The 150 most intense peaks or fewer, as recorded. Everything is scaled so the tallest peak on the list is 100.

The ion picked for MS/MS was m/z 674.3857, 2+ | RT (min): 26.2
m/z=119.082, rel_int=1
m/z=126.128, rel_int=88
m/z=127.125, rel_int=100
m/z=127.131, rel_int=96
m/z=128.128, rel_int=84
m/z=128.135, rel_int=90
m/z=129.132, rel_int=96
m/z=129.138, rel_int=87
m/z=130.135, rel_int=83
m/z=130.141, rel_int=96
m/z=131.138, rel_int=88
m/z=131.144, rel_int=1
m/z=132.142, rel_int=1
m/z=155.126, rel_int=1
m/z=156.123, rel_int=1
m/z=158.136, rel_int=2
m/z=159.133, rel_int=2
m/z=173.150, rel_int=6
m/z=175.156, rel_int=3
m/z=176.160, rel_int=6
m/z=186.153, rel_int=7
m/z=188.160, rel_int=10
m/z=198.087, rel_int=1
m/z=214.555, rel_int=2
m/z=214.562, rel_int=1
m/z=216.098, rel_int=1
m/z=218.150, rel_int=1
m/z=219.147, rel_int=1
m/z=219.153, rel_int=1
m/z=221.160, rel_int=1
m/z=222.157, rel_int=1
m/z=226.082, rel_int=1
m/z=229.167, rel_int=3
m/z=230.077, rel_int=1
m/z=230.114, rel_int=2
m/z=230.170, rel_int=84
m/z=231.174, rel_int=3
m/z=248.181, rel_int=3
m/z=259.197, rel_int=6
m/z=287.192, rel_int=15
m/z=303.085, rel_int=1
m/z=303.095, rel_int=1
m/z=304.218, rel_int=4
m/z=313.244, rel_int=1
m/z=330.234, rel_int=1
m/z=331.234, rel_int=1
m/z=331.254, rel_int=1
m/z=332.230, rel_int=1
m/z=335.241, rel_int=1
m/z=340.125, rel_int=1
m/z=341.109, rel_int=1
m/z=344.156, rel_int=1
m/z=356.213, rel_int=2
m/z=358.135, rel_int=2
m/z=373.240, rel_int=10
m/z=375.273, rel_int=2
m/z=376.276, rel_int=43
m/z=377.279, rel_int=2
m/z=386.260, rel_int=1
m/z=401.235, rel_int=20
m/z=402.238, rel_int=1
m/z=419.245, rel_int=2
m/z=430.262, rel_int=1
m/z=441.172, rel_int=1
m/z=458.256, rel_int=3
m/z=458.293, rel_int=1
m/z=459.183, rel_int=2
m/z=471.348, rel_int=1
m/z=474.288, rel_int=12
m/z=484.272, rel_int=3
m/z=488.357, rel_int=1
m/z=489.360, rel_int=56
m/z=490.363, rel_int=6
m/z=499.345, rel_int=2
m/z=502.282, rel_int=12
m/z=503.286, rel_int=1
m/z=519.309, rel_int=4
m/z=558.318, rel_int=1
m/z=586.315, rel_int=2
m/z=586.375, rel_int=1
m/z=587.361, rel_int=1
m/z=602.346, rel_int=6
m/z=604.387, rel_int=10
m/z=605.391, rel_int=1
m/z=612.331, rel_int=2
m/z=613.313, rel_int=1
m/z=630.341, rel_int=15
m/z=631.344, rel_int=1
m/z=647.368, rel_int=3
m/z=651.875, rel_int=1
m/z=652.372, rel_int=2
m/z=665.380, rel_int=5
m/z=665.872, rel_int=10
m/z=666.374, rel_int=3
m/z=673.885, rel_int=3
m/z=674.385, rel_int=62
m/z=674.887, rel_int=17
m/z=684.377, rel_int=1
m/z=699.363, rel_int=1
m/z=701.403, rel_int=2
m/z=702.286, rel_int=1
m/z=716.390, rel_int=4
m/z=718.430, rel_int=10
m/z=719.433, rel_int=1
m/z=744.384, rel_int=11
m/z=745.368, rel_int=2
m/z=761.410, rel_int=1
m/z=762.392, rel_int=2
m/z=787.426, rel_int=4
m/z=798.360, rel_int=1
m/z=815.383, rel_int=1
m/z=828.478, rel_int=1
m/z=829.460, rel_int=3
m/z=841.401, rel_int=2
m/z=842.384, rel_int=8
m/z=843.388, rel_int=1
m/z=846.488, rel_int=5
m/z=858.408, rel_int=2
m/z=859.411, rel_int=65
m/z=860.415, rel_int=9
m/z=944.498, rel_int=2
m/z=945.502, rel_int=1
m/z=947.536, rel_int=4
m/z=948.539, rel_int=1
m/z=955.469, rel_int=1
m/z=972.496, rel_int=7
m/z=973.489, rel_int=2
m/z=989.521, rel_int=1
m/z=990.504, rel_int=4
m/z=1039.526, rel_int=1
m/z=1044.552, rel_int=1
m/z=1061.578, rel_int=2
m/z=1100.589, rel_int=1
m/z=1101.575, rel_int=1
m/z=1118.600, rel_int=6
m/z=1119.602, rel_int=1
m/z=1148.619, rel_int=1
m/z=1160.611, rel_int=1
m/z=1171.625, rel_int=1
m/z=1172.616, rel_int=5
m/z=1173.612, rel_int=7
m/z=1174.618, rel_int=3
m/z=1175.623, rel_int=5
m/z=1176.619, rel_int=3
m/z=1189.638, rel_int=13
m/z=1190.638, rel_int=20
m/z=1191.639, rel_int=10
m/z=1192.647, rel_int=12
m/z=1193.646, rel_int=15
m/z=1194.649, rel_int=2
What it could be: {"[+229.1629]-GNTQNDIK[+229.1629]": "99%"}
PTMs: a TMT 6/10/11-plex tag on the N-terminus and a TMT 6/10/11-plex tag on K8
Formula: C51[13C]8H100N14[15N]2O19
Calculated mass: 1346.7560 Da
Intensity explained: 86%
Bonds covered: 7 of 7
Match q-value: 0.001
Organism: Plasmodium falciparum
Measured neutral mass: 1346.757 Da
Residues whose order the peaks leave open: none
What each peak is: 376.276 -> y1, 489.360 -> y2, 604.387 -> y3, 718.430 -> y4, 846.488 -> y5, 947.536 -> y6, 1061.578 -> y7, 287.192 -> b1, 401.235 -> b2, 502.282 -> b3, 630.341 -> b4, 744.384 -> b5, 859.411 -> b6, 972.496 -> b7, 471.348 -> y2-18, 586.375 -> y3-18, 587.361 -> y3-17, 701.403 -> y4-17, 828.478 -> y5-18, 829.460 -> y5-17, 1044.552 -> y7-17, 484.272 -> b3-18, 612.331 -> b4-18, 613.313 -> b4-17, 841.401 -> b6-18, 842.384 -> b6-17, 955.469 -> b7-17, 259.197 -> a1, 373.240 -> a2, 474.288 -> a3, 602.346 -> a4, 716.390 -> a5, 944.498 -> a7, 665.380 -> precursor-18(2+), 665.872 -> precursor-17(2+), 674.385 -> precursor(2+), 198.087 -> NT-18 internal, 216.098 -> NT internal, 230.077 -> ND internal, 230.114 -> TQ internal, 344.156 -> NTQ internal, 358.135 -> QND internal, 459.183 -> TQND internal, 230.170 -> cleaved tag, 126.128 -> tag reporter, 127.125 -> tag reporter, 127.131 -> tag reporter, 128.128 -> tag reporter, 128.135 -> tag reporter, 129.132 -> tag reporter, 129.138 -> tag reporter, 130.135 -> tag reporter, 130.141 -> tag reporter, 131.138 -> tag reporter, 131.144 -> tag reporter, 132.142 -> tag reporter isotope, 231.174 -> cleaved tag isotope, 377.279 -> y1 isotope, 402.238 -> b2 isotope, 490.363 -> y2 isotope, 503.286 -> b3 isotope, 605.391 -> y3 isotope, 631.344 -> b4 isotope, 666.374 -> precursor-17(2+) isotope, 674.887 -> precursor(2+) isotope, 719.433 -> y4 isotope, 843.388 -> b6-17 isotope, 860.415 -> b6 isotope, 945.502 -> a7 isotope, 948.539 -> y6 isotope

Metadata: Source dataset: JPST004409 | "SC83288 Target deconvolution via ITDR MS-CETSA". The sample material stems from Plasmodium falciparum. The sample: run type: fraction series; material: live cells; treatment: SC83288 dose series and vehicle (DMSO); thermal challenge temperature: 37 °C; TMT channels: 10-point SC83288 concentration range and DMSO; fraction: 8. Proteins were subjected to digestion with trypsin. Instrument: Q Exactive (fragmentation by HCD).